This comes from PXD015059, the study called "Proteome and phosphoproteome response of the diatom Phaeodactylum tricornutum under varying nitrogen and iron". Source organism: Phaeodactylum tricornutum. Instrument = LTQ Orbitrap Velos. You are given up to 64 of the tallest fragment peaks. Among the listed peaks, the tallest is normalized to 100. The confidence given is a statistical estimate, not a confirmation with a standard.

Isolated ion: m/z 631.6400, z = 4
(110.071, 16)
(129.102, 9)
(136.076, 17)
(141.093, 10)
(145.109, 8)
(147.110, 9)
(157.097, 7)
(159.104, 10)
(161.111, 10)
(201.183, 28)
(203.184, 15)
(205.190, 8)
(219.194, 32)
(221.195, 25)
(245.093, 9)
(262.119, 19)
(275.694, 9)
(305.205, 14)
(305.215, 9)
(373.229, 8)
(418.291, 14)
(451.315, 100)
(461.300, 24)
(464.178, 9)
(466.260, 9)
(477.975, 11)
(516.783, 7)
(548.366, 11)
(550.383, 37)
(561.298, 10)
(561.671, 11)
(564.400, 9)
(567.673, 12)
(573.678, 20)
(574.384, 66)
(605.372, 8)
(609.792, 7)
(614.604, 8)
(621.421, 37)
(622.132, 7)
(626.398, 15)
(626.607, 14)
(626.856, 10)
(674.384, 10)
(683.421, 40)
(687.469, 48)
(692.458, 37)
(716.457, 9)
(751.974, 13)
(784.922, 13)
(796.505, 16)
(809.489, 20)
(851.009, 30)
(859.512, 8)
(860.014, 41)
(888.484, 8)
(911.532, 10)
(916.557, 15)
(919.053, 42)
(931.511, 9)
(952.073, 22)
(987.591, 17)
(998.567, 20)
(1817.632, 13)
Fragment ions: {"451.315": "y1 +K[iTRAQ8plex]", "550.383": "y2 +V", "275.694": "y2 2+", "621.421": "y3 +A", "692.458": "y4 +A", "919.053": "y12 2+", "461.300": "b2 +[iTRAQ8plex]-GV", "574.384": "b3 +L", "687.469": "b4 +L", "716.457": "b8 2+", "751.974": "b9 2+ +A", "809.489": "b10 2+ +D", "860.014": "b11 2+ +T", "916.557": "b12 2+ +I", "952.073": "b13 2+ +A", "987.591": "b14 2+ +A", "851.009": "b11-H2O 2+", "931.511": "int(PTNK[iTRAQ8plex]AD)", "305.215": "whole tag"}
ID: [iTRAQ8plex]-GVLLPTNK[iTRAQ8plex]ADTIAAVK[iTRAQ8plex]
Assignment confidence: 99%
Runners-up: none in contention
PTMs: an iTRAQ 8-plex tag on the N-terminus, an iTRAQ 8-plex tag on K8 and an iTRAQ 8-plex tag on K16
Cleavages seen: 11 of 15
Observed mass: 2522.531 Da
Order not fixed by the main ion series: G1-V2, P5-K8